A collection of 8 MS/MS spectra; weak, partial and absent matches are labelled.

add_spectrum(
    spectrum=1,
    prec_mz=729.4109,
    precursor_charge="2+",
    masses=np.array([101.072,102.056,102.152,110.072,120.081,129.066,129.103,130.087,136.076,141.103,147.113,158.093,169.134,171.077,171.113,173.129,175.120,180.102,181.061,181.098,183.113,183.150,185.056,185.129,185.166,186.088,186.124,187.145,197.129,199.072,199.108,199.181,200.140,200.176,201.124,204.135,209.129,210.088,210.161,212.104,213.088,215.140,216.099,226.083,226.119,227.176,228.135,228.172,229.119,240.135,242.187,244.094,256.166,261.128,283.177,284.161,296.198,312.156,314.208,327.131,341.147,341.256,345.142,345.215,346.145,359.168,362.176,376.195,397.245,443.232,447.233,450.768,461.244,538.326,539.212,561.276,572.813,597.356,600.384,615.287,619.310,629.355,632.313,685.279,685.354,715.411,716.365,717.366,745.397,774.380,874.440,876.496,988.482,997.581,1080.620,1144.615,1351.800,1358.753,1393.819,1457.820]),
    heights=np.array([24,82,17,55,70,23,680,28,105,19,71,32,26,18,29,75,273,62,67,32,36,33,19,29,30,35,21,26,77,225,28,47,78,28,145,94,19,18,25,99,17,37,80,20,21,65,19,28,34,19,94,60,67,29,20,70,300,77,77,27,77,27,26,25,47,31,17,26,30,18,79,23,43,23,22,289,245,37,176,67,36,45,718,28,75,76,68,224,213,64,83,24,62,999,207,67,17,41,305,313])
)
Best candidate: VTIM[Oxidation]PK[Carbamidomethyl]DIQLAR (prob. 75%); or other (prob. 25%)
Observed mass: 1456.807 Da
Peak identities:
- 101.072: immonium Q
- 158.093: y1-NH3+
- 173.129: a2+
- 175.120: y1+
- 183.113: b2-H2O+
- 201.124: b2+
- 296.198: b3-H2O+
- 314.208: b3+
- 362.176: int. TIM[Oxidation]
- 397.245: b4-CH4SO+
- 443.232: b4-H2O+
- 450.768: y7++
- 461.244: b4+
- 572.813: y9++
- 597.356: y10-CH4SO++
- 600.384: y5+
- 629.355: y10++
- 715.411: y6+
- 997.581: y8+
- 1080.620: y9-CH4SO+
- 1144.615: y9+
- 1358.753: y11+
- 1457.820: p+

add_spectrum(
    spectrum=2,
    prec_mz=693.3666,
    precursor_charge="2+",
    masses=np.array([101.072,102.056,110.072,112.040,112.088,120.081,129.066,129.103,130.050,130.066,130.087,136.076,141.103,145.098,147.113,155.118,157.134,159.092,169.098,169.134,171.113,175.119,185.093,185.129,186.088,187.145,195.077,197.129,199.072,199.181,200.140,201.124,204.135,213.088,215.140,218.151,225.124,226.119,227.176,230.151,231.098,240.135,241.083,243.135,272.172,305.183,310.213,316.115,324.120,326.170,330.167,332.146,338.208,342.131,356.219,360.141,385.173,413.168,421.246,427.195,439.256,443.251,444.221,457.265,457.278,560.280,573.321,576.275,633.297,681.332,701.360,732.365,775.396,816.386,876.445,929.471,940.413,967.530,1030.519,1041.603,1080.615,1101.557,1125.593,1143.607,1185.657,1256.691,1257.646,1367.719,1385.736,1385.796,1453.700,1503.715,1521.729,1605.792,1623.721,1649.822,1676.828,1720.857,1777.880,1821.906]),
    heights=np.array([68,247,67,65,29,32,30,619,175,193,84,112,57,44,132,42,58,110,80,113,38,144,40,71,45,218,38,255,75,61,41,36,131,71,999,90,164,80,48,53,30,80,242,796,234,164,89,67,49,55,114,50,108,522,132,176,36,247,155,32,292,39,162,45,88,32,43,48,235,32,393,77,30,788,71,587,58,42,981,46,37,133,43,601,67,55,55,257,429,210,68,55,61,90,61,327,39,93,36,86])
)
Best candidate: ELLTLDEKD[Carbamidomethyl]PR (prob. 75%); or other (prob. 25%)
Observed mass: 1384.719 Da
Peak identities:
- 102.056: a1+
- 112.088: immonium R-NH3
- 175.119: y1+
- 199.181: int. LL-CO
- 215.140: a2+
- 225.124: b2-H2O+
- 227.176: int. LL
- 243.135: b2+
- 272.172: y2+
- 330.167: int. TLD
- 338.208: b3-H2O+
- 356.219: b3+
- 427.195: y3-NH3+
- 439.256: b4-H2O+
- 443.251: int. LTLD
- 444.221: y3+
- 457.265: b4+
- 701.360: y5+
- 816.386: y6+
- 929.471: y7+
- 1030.519: y8+
- 1125.593: y9-H2O+
- 1143.607: y9+
- 1256.691: y10+
- 1385.736: p+

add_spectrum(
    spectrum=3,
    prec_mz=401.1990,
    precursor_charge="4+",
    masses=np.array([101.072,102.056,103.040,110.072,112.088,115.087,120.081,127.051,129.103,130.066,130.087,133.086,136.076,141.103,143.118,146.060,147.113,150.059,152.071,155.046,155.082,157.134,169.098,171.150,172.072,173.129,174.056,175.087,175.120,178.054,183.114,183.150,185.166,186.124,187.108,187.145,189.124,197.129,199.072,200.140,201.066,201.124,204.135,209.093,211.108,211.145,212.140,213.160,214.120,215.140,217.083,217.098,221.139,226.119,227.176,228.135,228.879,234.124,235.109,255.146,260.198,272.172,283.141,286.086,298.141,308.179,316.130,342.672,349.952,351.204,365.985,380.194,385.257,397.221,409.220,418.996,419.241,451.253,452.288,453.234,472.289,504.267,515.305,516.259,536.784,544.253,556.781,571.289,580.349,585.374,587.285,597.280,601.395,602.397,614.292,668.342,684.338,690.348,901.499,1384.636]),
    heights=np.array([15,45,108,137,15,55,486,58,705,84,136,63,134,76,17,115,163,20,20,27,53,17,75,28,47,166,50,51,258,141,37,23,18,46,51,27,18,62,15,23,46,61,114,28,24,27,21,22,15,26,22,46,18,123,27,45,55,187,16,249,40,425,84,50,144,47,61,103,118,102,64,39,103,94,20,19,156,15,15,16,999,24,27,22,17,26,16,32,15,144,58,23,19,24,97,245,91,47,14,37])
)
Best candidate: INFDKYHP[Oxidation]GYFGK (prob. 70%); or other (prob. 30%)
Observed mass: 1600.767 Da
Peak identities:
- 110.072: immonium H
- 120.081: immonium F
- 129.103: y1-H2O+
- 130.087: y1-NH3+
- 136.076: immonium Y
- 147.113: y1+
- 186.124: y2-H2O+
- 187.108: y2-NH3+
- 200.140: a2+
- 204.135: y2+
- 211.108: b2-NH3+
- 228.135: b2+
- 342.672: y6++
- 351.204: y3+
- 544.253: int. DKYH
- 556.781: y9++
- 571.289: y5+
- 614.292: y10++
- 684.338: y6+

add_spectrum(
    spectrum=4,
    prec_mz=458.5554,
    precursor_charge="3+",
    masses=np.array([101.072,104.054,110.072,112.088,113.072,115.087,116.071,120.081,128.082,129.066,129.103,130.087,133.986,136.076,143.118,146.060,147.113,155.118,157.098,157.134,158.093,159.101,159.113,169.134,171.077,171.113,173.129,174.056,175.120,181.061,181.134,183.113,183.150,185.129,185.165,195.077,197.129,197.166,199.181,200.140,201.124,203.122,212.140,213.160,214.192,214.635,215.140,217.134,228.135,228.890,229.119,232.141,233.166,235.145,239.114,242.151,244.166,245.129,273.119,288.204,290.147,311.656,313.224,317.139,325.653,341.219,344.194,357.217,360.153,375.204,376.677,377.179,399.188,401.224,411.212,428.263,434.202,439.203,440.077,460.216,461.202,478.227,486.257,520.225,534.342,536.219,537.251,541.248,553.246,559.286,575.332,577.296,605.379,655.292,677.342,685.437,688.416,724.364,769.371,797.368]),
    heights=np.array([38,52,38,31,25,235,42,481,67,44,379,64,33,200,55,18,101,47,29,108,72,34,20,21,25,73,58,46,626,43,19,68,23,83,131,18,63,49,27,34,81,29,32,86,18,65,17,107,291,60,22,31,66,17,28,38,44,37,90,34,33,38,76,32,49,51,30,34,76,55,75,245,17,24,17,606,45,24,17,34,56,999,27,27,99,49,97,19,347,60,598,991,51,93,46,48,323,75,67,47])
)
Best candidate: M[Dioxidation]KFNPFVTSDR (prob. 85%); or other (prob. 15%)
Precursor error: -0.1 ppm | Matched intensity: 47% | From protein: Large ribosomal subunit protein uL24 (Rpl26, P61255) | Location: 1-11 | Protein's organism: Mus musculus | Observed mass: 1372.644 Da
Peak identities:
- 104.054: immonium M
- 112.088: immonium R-NH3
- 120.081: immonium F
- 158.093: y1-NH3+
- 173.129: int. VT-CO
- 175.120: y1+
- 183.113: int. VT-H2O
- 201.124: int. VT
- 217.134: int. PF-CO
- 245.129: int. PF
- 273.119: y2-NH3+
- 290.147: y2+
- 317.139: b5-NH3++
- 325.653: b5++
- 360.153: y3-NH3+
- 377.179: y3+
- 399.188: b6++
- 411.212: y7++
- 439.203: b3+
- 460.216: y4-H2O+
- 461.202: y4-NH3+
- 478.227: y4+
- 536.219: b4-NH3+
- 553.246: b4+
- 559.286: y5-H2O+
- 577.296: y5+
- 724.364: y6+
- 769.371: a6+
- 797.368: b6+

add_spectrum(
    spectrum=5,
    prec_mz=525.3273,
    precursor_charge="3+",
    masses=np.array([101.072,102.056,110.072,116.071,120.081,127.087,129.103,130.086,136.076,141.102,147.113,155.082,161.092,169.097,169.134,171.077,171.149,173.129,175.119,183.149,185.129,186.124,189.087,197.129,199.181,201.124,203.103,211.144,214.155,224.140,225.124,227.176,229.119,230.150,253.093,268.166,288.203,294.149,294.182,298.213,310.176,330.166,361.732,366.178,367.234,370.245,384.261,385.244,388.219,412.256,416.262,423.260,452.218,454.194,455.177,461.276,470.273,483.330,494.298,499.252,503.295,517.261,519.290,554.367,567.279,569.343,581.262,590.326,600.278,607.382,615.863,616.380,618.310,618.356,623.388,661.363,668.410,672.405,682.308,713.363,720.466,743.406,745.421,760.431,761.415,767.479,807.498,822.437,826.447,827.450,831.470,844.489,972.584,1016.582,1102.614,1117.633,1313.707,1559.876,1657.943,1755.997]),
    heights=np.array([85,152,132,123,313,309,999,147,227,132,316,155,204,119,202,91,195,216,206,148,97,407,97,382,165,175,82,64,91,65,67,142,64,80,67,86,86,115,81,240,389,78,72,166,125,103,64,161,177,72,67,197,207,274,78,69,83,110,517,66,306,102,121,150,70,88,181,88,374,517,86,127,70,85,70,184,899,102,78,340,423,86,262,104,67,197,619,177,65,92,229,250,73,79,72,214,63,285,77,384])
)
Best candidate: [Carbamidomethyl]-VVKVANVSLLALYK (prob. 45%); or VVK[Carbamidomethyl]VANVSLLALYK (prob. 25%); or other (prob. 30%)
Positional isomers that this scan does not fully resolve.
Observed mass: 1572.960 Da
Peak identities under the best match:
- 129.103: a1+
- 130.086: y1-NH3+
- 136.076: immonium Y
- 147.113: y1+
- 298.213: int. LLA
- 310.176: y2+
- 367.234: b3-NH3+
- 384.261: b3+
- 385.244: int. SLLA
- 423.260: y3+
- 461.276: int. LALY
- 483.330: b4+
- 494.298: y4+
- 554.367: b5+
- 607.382: y5+
- 668.410: b6+
- 720.466: y6+
- 767.479: b7+
- 807.498: y7+

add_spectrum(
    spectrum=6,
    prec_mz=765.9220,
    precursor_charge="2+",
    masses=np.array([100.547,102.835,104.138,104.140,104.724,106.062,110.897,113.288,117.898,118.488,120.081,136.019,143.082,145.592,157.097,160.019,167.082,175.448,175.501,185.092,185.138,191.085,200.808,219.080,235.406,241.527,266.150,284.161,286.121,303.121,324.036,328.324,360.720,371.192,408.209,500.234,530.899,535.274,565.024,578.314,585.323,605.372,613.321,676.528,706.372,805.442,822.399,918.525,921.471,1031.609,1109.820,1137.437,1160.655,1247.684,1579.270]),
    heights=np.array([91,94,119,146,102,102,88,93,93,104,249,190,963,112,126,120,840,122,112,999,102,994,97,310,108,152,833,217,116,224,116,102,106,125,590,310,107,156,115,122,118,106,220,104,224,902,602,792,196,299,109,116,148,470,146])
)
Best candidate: PSVSELIVQAVSSSK (prob. 99%)
Precursor error: -0.4 ppm | Matched intensity: 51% | From protein: Histone H1.1 (H1-1, P43275) | Location: 40-54 | Protein's organism: Mus musculus | Observed mass: 1529.829 Da
Peak identities:
- 157.097: a2+
- 167.082: b2-H2O+
- 185.092: b2+
- 266.150: b3-H2O+
- 284.161: b3+
- 371.192: b4+
- 408.209: y4+
- 500.234: b5+
- 578.314: y6+
- 585.323: a6+
- 613.321: b6+
- 706.372: y7+
- 805.442: y8+
- 918.525: y9+
- 1031.609: y10+
- 1160.655: y11+
- 1247.684: y12+

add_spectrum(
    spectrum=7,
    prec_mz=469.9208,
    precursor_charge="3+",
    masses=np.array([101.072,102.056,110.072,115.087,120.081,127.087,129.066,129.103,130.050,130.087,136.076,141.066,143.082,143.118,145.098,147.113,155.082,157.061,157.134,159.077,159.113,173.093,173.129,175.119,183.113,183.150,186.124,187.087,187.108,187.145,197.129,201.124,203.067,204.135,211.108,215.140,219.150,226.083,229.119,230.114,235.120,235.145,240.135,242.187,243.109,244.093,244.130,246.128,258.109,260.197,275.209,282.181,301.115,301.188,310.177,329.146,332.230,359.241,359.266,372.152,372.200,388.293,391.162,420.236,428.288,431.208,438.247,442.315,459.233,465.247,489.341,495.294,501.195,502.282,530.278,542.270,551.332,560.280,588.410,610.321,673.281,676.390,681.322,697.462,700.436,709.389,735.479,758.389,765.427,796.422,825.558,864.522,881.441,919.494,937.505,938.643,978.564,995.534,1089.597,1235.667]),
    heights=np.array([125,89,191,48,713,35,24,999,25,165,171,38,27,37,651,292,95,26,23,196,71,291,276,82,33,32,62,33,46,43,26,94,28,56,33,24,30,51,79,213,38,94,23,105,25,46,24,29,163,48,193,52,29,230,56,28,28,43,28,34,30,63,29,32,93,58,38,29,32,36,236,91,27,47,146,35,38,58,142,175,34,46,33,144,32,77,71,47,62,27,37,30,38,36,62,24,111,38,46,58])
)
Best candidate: TAAE[Carbamidomethyl]NEFVTLKK (prob. 85%); or other (prob. 15%)
Precursor error: +0.0 ppm | Matched intensity: 47% | Observed mass: 1406.741 Da
Peak identities:
- 102.056: immonium E
- 120.081: immonium F
- 129.103: y1-H2O+
- 130.087: y1-NH3+
- 145.098: a2+
- 147.113: y1+
- 155.082: b2-H2O+
- 173.093: b2+
- 244.130: b3+
- 275.209: y2+
- 329.146: int. AAE[Carbamidomethyl]
- 359.241: y6-H2O++
- 372.152: int. AE[Carbamidomethyl]N
- 388.293: y3+
- 391.162: int. NEF
- 489.341: y4+
- 501.195: int. AE[Carbamidomethyl]NE
- 588.410: y5+
- 673.281: b6+
- 735.479: y6+
- 864.522: y7+
- 978.564: y8+
- 1235.667: y10+

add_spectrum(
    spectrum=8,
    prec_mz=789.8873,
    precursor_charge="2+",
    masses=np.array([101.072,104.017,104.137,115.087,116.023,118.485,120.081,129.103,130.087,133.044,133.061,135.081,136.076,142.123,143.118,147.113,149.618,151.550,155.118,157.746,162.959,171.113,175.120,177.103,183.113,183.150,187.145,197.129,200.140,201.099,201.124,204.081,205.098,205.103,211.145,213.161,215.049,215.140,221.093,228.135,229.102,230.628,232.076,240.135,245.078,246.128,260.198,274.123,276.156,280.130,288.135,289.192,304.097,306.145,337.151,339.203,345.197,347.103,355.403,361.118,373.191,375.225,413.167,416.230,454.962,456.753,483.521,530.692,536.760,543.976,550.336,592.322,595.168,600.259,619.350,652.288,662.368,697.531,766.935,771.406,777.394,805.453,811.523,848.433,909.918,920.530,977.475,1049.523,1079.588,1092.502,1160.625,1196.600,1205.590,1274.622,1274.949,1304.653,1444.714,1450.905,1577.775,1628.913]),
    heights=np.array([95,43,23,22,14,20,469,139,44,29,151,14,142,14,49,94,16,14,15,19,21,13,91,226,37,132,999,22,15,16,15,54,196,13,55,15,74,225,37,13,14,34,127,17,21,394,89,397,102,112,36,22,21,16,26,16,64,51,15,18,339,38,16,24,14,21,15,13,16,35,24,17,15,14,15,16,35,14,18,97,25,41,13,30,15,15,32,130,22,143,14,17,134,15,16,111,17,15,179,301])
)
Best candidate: C[Carbamidomethyl]LVIDEADRMVEK with an M+1 precursor (prob. 99%)
Matched intensity: 32% | From protein: ATP-dependent RNA helicase DDX24 (Ddx24, Q9ESV0) | Location: 467-479 | Protein's organism: Mus musculus | Observed mass: 1577.760 Da (M+1 peak)
Peak identities:
- 129.103: y1-H2O+
- 130.087: y1-NH3+
- 133.044: a1+
- 147.113: y1+
- 246.128: a2+
- 274.123: b2+
- 276.156: y2+
- 345.197: a3+
- 373.191: b3+
- 375.225: y3+
- 536.760: b9++
- 662.368: y5+
- 777.394: y6+
- 848.433: y7+
- 977.475: y8+
- 1092.502: y9+
- 1205.590: y10+
- 1304.653: y11+
- 1577.775: p+

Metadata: The sample material stems from Mus musculus. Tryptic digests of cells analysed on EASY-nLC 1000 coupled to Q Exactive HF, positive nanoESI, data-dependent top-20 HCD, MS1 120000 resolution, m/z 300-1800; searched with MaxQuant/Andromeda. The protein sample was treated with trypsin for digestion. For these measurements the instrument was Q Exactive HF. Where isotope peaks gave a fragment's charge, it was converted to its singly charged m/z.